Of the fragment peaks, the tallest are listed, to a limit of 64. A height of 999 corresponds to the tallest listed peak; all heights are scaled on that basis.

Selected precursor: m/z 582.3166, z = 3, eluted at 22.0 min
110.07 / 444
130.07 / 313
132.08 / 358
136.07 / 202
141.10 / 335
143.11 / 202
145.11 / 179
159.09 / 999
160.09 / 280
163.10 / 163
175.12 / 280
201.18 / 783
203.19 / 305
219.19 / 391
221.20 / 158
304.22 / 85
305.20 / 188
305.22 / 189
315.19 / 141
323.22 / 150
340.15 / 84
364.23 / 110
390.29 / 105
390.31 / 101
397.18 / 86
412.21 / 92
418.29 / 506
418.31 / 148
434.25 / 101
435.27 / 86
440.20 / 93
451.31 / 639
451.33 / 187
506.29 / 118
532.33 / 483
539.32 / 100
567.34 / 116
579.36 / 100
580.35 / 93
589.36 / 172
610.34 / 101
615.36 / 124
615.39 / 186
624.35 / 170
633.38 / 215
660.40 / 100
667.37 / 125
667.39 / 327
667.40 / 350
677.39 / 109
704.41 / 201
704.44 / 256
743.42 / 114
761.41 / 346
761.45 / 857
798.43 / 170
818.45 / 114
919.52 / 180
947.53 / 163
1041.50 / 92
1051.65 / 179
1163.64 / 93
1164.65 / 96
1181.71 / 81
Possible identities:
- [iTRAQ8plex]-LNTAGWMSEK[iTRAQ8plex] - 0.99
Precursor error: -9.1 ppm | Matched intensity: 35% | Backbone bonds with an ion: 9 of 9 | Measured neutral mass: 1743.928 Da | Order not fixed by the main ion series: none
Annotated peaks:
- imm(W), 159.09
- a1, 390.31
- b1, 418.29
- y1, 451.31
- b2, 532.33
- y2, 580.35
- b3, 633.38
- y3, 667.39
- b4, 704.41
- b5-H2O, 743.42
- b5, 761.45
- y4, 798.43
- a6, 919.52
- b6, 947.53

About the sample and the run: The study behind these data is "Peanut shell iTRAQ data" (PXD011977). Origin (species): Arachis hypogaea. The sample was digested using trypsin. What were the spectra measured on? TripleTOF 5600.